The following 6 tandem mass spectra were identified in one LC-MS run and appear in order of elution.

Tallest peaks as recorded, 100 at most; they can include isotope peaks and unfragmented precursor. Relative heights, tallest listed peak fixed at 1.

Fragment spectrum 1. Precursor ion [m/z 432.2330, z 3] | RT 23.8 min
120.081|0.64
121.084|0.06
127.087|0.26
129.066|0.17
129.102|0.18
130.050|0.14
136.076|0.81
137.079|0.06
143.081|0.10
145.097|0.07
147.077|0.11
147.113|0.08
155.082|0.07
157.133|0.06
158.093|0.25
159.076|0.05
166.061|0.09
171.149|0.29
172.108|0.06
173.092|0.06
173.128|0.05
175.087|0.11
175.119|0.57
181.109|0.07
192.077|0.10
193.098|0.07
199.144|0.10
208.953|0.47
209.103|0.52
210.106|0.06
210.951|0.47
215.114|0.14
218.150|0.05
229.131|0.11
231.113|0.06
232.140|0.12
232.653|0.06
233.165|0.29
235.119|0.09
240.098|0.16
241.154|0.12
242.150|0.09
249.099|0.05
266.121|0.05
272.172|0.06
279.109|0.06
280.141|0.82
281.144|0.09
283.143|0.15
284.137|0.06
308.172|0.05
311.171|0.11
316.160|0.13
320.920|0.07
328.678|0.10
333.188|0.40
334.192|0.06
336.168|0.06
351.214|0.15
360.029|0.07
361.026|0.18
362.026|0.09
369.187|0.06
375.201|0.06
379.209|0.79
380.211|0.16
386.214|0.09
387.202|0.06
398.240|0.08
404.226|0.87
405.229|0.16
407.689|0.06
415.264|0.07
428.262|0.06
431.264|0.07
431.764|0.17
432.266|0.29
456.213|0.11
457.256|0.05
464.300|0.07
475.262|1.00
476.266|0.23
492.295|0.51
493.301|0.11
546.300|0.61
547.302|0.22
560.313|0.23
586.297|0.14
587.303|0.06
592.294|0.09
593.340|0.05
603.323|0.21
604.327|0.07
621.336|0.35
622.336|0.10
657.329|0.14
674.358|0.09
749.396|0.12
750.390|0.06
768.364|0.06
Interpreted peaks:
y1: 175.119
y2: 232.140
y3: 333.188
y4: 404.226
y5: 475.262
y6: 546.300
y7: 674.358
b2: 209.103
b3: 280.141
b4: 379.209
b5: 492.295
b6: 621.336
b6^2: 311.171
b7: 749.396
b7^2: 375.201
y1-17: 158.093
y2-17: 215.114
y3-17: 316.160
y4-18: 386.214
y4-17: 387.202
y5-18: 457.256
y5-18^2: 229.131
y7-17: 657.329
y7-18^2: 328.678
b6-18: 603.323
a2: 181.109
a4: 351.214
a5: 464.300
a6: 593.340
internal AA: 143.081
internal AT-28: 145.097
internal AT-18: 155.082
internal TG: 159.076
internal AT: 173.092
internal HAV: 308.172
b2+i: 210.106
b3+i: 281.144
y3+i: 334.192
b4+i: 380.211
y4+i: 405.229
y5+i: 476.266
b5+i: 493.301
y6+i: 547.302
b6-18+i: 604.327
b6+i: 622.336
Interpretation: AHAVIEQAAATGR, probability 0.99
Taxon: Salpingoeca rosetta

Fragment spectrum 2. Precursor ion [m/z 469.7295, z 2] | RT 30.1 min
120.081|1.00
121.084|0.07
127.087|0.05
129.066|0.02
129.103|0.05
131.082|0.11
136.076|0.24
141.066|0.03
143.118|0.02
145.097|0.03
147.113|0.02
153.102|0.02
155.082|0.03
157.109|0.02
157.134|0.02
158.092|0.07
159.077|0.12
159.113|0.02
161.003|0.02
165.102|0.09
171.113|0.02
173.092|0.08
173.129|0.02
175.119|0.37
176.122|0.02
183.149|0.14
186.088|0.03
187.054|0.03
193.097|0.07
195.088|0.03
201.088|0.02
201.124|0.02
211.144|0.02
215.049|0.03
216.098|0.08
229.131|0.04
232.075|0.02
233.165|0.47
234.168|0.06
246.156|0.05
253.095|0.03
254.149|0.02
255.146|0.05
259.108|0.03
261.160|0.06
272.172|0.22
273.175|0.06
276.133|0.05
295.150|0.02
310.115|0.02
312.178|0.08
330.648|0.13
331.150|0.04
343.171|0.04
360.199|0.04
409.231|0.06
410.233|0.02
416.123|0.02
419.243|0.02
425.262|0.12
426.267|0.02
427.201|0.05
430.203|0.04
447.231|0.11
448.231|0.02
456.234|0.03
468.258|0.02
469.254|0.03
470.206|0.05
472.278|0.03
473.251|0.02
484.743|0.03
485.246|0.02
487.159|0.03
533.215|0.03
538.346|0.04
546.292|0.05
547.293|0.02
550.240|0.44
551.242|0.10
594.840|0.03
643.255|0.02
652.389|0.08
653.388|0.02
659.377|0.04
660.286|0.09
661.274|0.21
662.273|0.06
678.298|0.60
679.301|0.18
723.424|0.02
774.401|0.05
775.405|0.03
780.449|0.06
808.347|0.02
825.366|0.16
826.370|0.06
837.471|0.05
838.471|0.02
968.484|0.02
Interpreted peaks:
y1: 175.119
y2: 246.156
y3: 360.199
y4: 447.231
y5: 550.240
y6: 678.298
y7: 825.366
b2: 261.160
y1-18: 157.109
y1-17: 158.092
y2-17: 229.131
y3-17: 343.171
y4-17: 430.203
y5-17: 533.215
y6-18: 660.286
y6-17: 661.274
y6-18^2: 330.648
y7-17: 808.347
a2: 233.165
internal NA: 186.088
internal QC: 232.075
internal FQ: 276.133
immonium F: 120.081
immonium F+i: 121.084
y1+i: 176.122
a2+i: 234.168
y6-18^2+i: 331.150
y4+i: 448.231
y5+i: 551.242
y6-17+i: 662.273
y6+i: 679.301
y7+i: 826.370
Interpretation: LFQCSNAR, probability 0.90

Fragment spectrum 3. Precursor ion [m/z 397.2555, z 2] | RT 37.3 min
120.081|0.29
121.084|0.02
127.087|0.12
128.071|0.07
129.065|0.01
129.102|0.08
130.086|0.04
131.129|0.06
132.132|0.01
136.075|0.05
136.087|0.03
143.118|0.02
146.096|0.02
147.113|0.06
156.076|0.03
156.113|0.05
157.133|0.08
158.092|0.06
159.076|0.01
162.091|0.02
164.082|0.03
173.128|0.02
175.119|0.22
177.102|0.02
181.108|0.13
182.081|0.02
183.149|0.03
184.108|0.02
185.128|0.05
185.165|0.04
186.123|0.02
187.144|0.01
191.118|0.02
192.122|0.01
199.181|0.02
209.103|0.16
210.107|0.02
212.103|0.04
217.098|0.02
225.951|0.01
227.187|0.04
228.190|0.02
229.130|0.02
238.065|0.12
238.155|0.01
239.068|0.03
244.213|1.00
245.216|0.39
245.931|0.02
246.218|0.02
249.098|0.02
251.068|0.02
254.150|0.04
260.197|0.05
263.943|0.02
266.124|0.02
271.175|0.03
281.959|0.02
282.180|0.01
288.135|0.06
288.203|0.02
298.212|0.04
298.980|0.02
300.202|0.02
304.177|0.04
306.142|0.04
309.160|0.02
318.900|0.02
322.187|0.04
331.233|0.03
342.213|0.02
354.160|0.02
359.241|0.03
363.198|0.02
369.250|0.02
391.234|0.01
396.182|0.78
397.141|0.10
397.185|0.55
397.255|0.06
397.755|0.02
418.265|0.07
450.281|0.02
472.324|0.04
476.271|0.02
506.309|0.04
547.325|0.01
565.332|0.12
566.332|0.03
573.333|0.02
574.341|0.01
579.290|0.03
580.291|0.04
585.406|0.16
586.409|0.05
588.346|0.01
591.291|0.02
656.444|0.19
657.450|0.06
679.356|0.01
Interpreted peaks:
y1: 175.119
y2: 288.203
y3: 359.241
y4: 472.324
y5: 585.406
y6: 656.444
b2: 209.103
b3: 322.187
b5: 506.309
y1-17: 158.092
y2-17: 271.175
y3-17: 342.213
b3-18: 304.177
a2: 181.108
precursor^2: 397.255
internal ALL: 298.212
internal ALLA: 369.250
b2+i: 210.107
precursor^2+i: 397.755
y5+i: 586.409
y6+i: 657.450
Interpretation: HALLALR, probability 0.99
Taxon: Salpingoeca rosetta

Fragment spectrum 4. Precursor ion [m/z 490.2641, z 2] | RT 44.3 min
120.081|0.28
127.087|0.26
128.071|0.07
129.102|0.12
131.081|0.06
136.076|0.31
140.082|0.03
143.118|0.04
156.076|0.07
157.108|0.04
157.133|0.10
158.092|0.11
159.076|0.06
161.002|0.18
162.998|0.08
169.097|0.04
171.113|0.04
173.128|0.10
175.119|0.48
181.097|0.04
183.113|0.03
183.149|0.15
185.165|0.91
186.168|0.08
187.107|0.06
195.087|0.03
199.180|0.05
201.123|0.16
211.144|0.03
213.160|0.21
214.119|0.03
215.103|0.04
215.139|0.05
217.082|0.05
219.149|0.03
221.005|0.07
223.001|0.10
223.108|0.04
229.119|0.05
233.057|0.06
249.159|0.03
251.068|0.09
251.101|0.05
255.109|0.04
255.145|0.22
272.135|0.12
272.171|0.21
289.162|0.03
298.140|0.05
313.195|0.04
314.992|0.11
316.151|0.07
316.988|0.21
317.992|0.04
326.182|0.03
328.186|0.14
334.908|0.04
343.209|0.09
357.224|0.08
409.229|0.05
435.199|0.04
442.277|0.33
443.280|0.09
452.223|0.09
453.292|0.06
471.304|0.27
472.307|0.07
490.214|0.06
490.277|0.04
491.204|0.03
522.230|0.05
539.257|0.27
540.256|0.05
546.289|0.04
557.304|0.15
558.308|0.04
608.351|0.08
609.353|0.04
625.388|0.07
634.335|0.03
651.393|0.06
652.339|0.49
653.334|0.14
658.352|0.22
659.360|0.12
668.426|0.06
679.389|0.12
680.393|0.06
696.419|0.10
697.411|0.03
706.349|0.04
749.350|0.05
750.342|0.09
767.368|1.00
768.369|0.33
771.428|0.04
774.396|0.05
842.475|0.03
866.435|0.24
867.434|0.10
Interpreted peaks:
y1: 175.119
y2: 289.162
y3: 452.223
y4: 539.257
y5: 652.339
y6: 767.368
y7: 866.435
b2: 213.160
b3: 328.186
y1-18: 157.108
y1-17: 158.092
y2-17: 272.135
y3-17: 435.199
y4-17: 522.230
y5-18: 634.335
y6-18: 749.350
y6-17: 750.342
a2: 185.165
internal LS-28: 173.128
internal LS-18: 183.113
internal VD-28: 187.107
internal LS: 201.123
internal VD: 215.103
internal SY-28: 223.108
internal DL: 229.119
internal SY: 251.101
internal DLS-18: 298.140
internal DLS: 316.151
immonium Y: 136.076
a2+i: 186.168
y4+i: 540.256
y6+i: 768.369
y7+i: 867.434
Interpretation: IVDLSYNR, probability 0.99
Taxon: Salpingoeca rosetta

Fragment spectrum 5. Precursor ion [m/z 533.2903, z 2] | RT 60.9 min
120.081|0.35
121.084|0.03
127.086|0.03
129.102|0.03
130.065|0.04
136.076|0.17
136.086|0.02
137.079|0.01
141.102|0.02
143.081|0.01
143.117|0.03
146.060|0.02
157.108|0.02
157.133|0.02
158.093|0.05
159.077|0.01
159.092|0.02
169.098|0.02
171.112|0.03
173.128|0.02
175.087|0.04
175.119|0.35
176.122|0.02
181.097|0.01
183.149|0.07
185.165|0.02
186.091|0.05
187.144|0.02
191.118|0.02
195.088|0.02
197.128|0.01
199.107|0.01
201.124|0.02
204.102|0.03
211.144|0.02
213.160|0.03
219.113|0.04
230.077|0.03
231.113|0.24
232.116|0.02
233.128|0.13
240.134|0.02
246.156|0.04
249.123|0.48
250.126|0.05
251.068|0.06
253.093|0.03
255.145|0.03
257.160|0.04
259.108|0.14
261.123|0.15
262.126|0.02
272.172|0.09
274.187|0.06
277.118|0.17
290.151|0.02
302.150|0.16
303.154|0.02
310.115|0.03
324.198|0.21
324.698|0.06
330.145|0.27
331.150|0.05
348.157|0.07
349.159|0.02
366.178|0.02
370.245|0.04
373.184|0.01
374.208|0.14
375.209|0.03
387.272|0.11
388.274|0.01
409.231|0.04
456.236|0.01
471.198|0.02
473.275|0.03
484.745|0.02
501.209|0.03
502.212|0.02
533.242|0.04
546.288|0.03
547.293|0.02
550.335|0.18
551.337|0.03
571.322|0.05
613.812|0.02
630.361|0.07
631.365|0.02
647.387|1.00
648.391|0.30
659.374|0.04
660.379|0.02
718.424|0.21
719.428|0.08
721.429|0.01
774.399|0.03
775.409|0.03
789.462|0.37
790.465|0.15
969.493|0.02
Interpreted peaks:
y1: 175.119
y2: 274.187
y3: 387.272
y4: 550.335
y5: 647.387
y5^2: 324.198
y6: 718.424
y7: 789.462
b2: 277.118
b3: 348.157
y1-18: 157.108
y1-17: 158.093
y2-17: 257.160
y3-17: 370.245
y5-17: 630.361
b2-18: 259.108
b3-18: 330.145
a2: 249.123
internal AP-28: 141.102
internal AA: 143.081
internal AP: 169.098
internal LV-28: 185.165
internal FA-28: 191.118
internal LV: 213.160
internal FA: 219.113
internal PY-28: 233.128
internal AAP: 240.134
internal PY: 261.123
internal FAA: 290.151
internal PYL: 374.208
internal PYLV: 473.275
immonium F: 120.081
immonium Y: 136.076
immonium F+i: 121.084
immonium Y+i: 137.079
y1+i: 176.122
a2+i: 250.126
internal PY+i: 262.126
y5^2+i: 324.698
b3-18+i: 331.150
b3+i: 349.159
internal PYL+i: 375.209
y3+i: 388.274
y4+i: 551.337
y5-17+i: 631.365
y5+i: 648.391
y6+i: 719.428
y7+i: 790.465
Interpretation: EFAAPYLVR, probability 0.99
Taxon: Salpingoeca rosetta

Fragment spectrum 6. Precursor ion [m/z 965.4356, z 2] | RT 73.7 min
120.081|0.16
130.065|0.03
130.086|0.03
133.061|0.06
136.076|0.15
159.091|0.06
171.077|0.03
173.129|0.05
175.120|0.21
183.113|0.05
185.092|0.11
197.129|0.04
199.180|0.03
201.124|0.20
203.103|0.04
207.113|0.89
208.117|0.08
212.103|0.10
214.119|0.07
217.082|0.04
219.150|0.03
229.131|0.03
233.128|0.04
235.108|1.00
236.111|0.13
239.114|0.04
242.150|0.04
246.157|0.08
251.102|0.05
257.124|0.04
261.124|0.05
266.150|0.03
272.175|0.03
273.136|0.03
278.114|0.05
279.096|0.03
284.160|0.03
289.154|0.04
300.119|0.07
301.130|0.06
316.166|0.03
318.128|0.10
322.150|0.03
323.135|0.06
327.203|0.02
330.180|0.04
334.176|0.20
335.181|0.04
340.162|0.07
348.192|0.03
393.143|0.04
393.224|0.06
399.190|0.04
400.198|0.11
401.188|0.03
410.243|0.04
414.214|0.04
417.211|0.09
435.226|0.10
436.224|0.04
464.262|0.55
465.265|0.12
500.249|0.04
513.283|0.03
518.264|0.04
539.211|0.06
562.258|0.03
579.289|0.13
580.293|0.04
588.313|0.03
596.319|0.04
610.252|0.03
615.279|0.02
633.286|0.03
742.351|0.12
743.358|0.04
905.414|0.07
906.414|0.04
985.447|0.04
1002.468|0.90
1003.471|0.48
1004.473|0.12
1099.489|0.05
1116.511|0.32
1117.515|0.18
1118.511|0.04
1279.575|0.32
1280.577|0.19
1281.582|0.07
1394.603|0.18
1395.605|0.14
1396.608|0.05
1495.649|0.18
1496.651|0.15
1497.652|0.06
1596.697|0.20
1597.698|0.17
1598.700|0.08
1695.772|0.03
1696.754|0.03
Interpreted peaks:
y1: 175.120
y2: 246.157
y3: 393.224
y4: 464.262
y5: 579.289
y6: 742.351
y7: 905.414
y8: 1002.468
y9: 1116.511
y10: 1279.575
y11: 1394.603
y12: 1495.649
y13: 1596.697
y14: 1695.772
b2: 235.108
b3: 334.176
b4: 435.226
y2-17: 229.131
y5-17: 562.258
y8-17: 985.447
y9-17: 1099.489
b3-18: 316.166
b4-18: 417.211
b5-18: 518.264
b6-18: 633.286
a2: 207.113
internal VT-28: 173.129
internal VT-18: 183.113
internal TT-18: 185.092
internal VT: 201.124
internal TT: 203.103
internal NP: 212.103
internal TD: 217.082
internal PY-28: 233.128
internal DY-28: 251.102
internal PY: 261.124
internal YN: 278.114
internal DY: 279.096
internal TTD-18: 300.119
internal TTD: 318.128
internal FVT-18: 330.180
internal FVT: 348.192
internal DYN: 393.143
internal PYYD: 539.211
internal PYYDA: 610.252
immonium F: 120.081
immonium Y: 136.076
a2+i: 208.117
b2+i: 236.111
b3+i: 335.181
y4+i: 465.265
y5+i: 580.293
y6+i: 743.358
y7+i: 906.414
y8+i: 1003.471
y8+2i: 1004.473
y9+i: 1117.515
y9+2i: 1118.511
y10+i: 1280.577
y10+2i: 1281.582
y11+i: 1395.605
y11+2i: 1396.608
y12+i: 1496.651
y12+2i: 1497.652
y13+i: 1597.698
y13+2i: 1598.700
Interpretation: SFVTTDYNPYYDAFAR, probability 0.99
Taxon: Salpingoeca rosetta

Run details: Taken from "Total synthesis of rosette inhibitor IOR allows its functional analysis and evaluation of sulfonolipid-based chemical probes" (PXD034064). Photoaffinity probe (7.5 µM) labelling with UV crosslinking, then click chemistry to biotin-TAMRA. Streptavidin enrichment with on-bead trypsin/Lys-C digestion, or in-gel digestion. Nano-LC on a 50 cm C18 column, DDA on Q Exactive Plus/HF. Cleaved with trypsin.